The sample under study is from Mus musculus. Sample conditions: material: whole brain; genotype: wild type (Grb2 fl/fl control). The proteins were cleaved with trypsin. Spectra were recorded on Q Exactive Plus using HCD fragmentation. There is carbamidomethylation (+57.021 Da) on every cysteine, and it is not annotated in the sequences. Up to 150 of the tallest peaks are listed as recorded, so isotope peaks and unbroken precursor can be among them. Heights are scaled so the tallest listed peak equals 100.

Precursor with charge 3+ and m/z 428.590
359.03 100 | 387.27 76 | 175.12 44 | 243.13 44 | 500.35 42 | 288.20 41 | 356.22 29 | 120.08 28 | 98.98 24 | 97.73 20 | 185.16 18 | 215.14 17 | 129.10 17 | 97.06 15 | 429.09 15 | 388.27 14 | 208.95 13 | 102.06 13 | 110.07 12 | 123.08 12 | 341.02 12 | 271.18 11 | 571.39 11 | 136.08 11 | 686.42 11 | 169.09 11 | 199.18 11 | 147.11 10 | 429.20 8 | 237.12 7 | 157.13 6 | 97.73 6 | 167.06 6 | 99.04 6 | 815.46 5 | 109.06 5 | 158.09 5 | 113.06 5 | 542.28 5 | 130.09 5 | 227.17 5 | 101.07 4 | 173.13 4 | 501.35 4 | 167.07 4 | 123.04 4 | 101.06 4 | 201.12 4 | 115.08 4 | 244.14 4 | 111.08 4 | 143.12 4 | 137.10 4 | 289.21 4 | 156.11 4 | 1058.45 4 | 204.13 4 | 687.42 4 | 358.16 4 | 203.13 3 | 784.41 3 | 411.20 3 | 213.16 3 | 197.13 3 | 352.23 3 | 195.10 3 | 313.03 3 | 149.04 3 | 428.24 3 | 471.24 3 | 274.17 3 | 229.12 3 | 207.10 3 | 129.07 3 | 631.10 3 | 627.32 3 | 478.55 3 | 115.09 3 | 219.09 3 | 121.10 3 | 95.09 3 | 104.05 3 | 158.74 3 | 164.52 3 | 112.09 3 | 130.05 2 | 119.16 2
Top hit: IELLEDALVLR
Certainty: very high, 99%
Modifications: none
Chemical formula: C58H102N14O18
Matched intensity: 44%
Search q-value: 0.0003
Organism: Mus musculus
Precursor neutral mass: 1282.748 Da
Identified fragments: 387.27 = y_3, 175.12 = y_1, 243.13 = b_2, 500.35 = y_4, 288.20 = y_2, 356.22 = b_3, 215.14 = a_2, 388.27 = y_3 13C, 102.06 = imm. E, 271.18 = y_2-NH3, 571.39 = y_5, 686.42 = y_6, 429.20 = internal-LEDA, 815.46 = y_7, 158.09 = y_1-NH3, 501.35 = y_4 13C, 244.14 = b_2 13C, 289.21 = y_2 13C, 687.42 = y_6 13C, 358.16 = internal-LED, 784.41 = b_7, 471.24 = internal-LLED, 112.09 = imm. R-NH3